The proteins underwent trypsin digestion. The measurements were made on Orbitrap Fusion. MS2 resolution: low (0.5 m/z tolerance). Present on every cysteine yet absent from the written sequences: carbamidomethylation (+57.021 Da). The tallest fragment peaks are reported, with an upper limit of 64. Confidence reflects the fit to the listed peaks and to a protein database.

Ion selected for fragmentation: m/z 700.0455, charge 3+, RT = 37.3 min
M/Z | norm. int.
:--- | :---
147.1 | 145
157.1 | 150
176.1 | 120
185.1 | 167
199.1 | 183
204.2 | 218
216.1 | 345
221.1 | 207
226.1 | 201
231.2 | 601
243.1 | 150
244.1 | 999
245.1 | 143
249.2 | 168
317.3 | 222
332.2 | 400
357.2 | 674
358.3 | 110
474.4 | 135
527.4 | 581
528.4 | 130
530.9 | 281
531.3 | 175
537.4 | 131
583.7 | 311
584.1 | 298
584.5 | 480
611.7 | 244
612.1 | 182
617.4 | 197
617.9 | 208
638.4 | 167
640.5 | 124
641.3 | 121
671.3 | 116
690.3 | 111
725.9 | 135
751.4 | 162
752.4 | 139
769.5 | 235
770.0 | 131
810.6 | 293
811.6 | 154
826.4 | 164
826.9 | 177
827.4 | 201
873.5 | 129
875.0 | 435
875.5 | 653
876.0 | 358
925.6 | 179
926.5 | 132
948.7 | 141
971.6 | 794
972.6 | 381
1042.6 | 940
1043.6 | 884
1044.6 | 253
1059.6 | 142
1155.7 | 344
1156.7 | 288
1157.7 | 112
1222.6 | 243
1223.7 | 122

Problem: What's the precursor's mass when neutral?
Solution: 2097.115 Da, which is the difference m/z − 1.00728 multiplied by 3.

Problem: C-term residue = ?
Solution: Lysine (K)

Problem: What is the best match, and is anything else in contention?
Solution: FTTPNSTSSDIHGIIPILGK
Conf.: near certain, 99%

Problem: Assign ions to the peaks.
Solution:
  231.2 b2-H2O+
  527.4 y5+
  875.0 y17++
  332.2 b3-H2O+
  583.7 y17+++
  810.6 y8+
  530.9 y10++
  769.5 y15++
  317.3 y3+
  204.2 y2+
  221.1 a2+
  925.6 y18++
  249.2 b2+
  811.6 y8+ iso1
  147.1 y1+
  725.9 y14++
  474.4 y9++
  528.4 y5+ iso1
  640.5 y6+

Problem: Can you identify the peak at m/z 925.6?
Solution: The ion at m/z 925.6 is y18++, corresponding to the last 18 residues (TPNSTSSDIHGIIPILGK), charge 2+.

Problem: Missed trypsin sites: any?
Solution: Missed cleavages: none.

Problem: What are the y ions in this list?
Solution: y1, y2, y3, y5, y6, y8, y9, y10, y14, y15, y17 and y18.

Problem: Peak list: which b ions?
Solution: b2.